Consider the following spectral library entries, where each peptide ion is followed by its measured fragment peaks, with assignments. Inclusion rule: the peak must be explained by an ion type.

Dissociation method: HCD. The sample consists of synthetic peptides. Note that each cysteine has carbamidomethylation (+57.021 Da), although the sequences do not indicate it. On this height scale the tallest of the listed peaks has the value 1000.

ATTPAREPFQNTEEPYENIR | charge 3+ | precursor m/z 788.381
m=145.097;h=41 <a2>
m=155.082;h=59 <b2-H2O>
m=173.092;h=75 <b2>
m=175.119;h=52 <y1>
m=216.097;h=40 <int. NT>
m=256.129;h=286 <b3-H2O>
m=396.206;h=385 <y6²⁺>
m=402.244;h=69 <y3>
m=531.289;h=63 <y4>
m=648.818;h=52 <b12-H2O²⁺>
m=649.320;h=53 <b12-H2O²⁺+i>
m=657.827;h=85 <b12²⁺>
m=694.350;h=87 <y5>
m=697.335;h=95 <y17³⁺>
m=713.341;h=85 <b13-H2O²⁺>
m=722.346;h=51 <b13²⁺>
m=727.376;h=83 <b7>
m=770.363;h=44 <y12²⁺>
m=777.861;h=44 <b14-H2O²⁺>
m=778.356;h=65 <b14-NH3²⁺>
m=782.378;h=50 <prec-H2O³⁺>
m=791.405;h=1000 <y6>
m=902.435;h=42 <y7-H2O>
m=920.448;h=370 <y7>
m=971.492;h=105 <b9>
m=996.972;h=41 <y16²⁺>
m=1036.504;h=84 <y17-H2O²⁺>
m=1036.991;h=162 <y17-NH3²⁺>
m=1045.500;h=716 <y17²⁺>
m=1049.488;h=255 <y8>
m=1087.513;h=44 <y18-NH3²⁺>
m=1096.026;h=186 <y18²⁺>
m=1099.552;h=126 <b10>
m=1150.539;h=126 <y9>
m=1264.577;h=121 <y10>
m=1572.731;h=53 <b14>
Probability correct: 99%